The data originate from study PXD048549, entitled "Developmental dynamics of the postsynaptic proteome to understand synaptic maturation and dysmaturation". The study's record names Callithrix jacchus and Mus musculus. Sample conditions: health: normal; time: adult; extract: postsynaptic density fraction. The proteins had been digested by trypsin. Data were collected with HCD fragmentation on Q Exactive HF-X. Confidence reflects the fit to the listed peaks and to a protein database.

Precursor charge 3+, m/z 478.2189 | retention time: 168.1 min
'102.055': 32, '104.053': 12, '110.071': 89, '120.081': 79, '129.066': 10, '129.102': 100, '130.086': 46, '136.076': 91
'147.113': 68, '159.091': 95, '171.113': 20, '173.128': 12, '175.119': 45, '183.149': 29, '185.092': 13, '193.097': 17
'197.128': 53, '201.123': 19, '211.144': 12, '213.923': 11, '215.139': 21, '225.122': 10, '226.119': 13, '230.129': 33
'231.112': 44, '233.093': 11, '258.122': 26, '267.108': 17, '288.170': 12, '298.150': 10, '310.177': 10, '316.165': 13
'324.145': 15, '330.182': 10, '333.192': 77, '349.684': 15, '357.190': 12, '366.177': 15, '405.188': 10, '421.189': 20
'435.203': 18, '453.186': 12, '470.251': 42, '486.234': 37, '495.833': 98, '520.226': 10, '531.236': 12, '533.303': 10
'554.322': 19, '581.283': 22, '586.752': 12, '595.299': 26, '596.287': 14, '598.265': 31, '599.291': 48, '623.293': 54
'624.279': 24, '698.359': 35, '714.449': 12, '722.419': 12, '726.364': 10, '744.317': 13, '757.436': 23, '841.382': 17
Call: ELEGYDKYMER (confident)
Modifications: none; Chemical formula: C62H93N15O22S; Precursor error: +0.6 ppm; Bond coverage: 6 of 10; Measured neutral mass: 1431.635 Da
Peak annotations: [(136.076, "imm Y"), (175.119, "y1"), (102.055, "a1"), (598.265, "y4"), (215.139, "a2"), (421.189, "y6++"), (435.203, "y3"), (841.382, "y6"), (531.236, "y8++"), (104.053, "imm M"), (586.752, "y9-H2O++"), (225.122, "b2-H2O"), (726.364, "y5")]